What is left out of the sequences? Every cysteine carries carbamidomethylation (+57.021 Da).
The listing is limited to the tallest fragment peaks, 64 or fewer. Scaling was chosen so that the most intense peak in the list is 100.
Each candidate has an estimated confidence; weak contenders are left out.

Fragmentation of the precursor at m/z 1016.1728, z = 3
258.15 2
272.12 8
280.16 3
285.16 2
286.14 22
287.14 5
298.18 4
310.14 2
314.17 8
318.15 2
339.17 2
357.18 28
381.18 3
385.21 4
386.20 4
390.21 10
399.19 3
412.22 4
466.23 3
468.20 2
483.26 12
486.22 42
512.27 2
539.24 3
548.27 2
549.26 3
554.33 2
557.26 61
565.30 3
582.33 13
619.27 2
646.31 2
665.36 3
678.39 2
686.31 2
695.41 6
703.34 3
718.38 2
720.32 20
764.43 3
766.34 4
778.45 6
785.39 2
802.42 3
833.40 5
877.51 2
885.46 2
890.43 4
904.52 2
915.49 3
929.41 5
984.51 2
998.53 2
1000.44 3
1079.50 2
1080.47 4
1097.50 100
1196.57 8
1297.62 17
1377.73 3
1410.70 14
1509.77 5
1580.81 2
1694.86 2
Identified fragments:
272.12: int(AEA)
280.16: int(TVP-H2O)
298.18: int(TVP)
310.14: y5++
390.21: y3
549.26: y9++
619.27: y5
766.34: y6
929.41: y7
1000.44: y8
1080.47: y9-NH3
1097.50: y9
1196.57: y10
1297.62: y11
1410.70: y12
1509.77: y13
1580.81: y14
Candidate sequences:
#1 (+42.01)-ETAEAYLGQPVKHAVITVPAYFNDSQR | 0.90
PTMs: acetylation on the N-terminus; Calculated monoisotopic mass: 3045.5196 Da; Explained intensity: 38%; Cleavages seen: 11 of 26; Source protein: Heat shock 70 kDa protein 6 (HSPA6, P17066); Observed mass: 3045.497 Da

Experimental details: Sample origin: Homo sapiens. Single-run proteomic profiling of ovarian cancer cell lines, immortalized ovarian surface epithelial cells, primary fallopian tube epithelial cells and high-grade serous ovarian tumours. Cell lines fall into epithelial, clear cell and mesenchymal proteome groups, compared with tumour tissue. Conditions of this sample: material: cell line; strain: JHOS4. Digestion enzyme: trypsin. For these spectra the fragmentation method was HCD.